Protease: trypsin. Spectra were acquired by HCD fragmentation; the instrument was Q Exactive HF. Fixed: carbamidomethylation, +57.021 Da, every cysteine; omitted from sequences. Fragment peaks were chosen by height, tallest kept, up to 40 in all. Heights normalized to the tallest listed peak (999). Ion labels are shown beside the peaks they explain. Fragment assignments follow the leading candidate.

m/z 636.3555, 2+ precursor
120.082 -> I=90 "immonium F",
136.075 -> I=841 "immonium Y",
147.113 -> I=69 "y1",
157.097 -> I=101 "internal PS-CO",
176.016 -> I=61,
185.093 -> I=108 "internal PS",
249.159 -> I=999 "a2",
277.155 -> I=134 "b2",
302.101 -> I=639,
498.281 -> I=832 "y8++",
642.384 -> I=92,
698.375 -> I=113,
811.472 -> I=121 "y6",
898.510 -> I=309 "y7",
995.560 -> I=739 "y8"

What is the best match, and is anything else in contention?
LYPSLFQLYK
Chance of being right: 0.99

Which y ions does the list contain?
y1, y6, y7 and y8.

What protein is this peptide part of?
Glucose-6-phosphate 1-dehydrogenase (zwf, A0A3S6QX85, Liquorilactobacillus hordei), residues 23 to 32.